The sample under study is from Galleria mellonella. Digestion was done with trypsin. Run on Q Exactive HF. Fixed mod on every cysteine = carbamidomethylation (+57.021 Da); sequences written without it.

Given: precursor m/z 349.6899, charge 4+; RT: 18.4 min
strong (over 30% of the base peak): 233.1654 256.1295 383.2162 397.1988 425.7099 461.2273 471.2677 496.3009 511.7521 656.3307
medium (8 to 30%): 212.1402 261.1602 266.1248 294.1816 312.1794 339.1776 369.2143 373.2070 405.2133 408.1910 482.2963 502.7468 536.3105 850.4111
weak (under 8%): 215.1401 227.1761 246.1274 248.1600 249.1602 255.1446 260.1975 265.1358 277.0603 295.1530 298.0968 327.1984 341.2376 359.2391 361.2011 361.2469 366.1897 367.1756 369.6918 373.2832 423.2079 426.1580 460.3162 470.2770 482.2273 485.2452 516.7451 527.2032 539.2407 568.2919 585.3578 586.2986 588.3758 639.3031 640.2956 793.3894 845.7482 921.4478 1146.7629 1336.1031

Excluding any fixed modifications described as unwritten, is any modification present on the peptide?
No, none.

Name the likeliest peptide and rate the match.
FILTAGHCIAHR (prob. 99%)

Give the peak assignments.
{"312.1794": "y2", "383.2162": "y3", "496.3009": "y4", "656.3307": "y5", "793.3894": "y6", "397.1988": "y6++", "265.1358": "y6+++", "850.4111": "y7", "425.7099": "y7++", "921.4478": "y8", "461.2273": "y8++", "511.7521": "y9++", "568.2919": "y10++", "261.1602": "b2", "295.1530": "y2-NH3", "366.1897": "y3-NH3", "639.3031": "y5-NH3", "502.7468": "y9-H2O++", "233.1654": "a2", "215.1401": "internal-LT", "227.1761": "internal-IL", "266.1248": "internal-AGH", "298.0968": "internal-HC", "367.1756": "internal-TAGH", "426.1580": "internal-AGHC"}

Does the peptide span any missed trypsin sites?
Missed sites: 0.

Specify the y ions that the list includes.
y2, y3, y4, y5, y6, y7, y8, y9 and y10.

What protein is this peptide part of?
Serine protease snake-like (LOC113516519, A0ABM3N0V2), residues 214 to 225.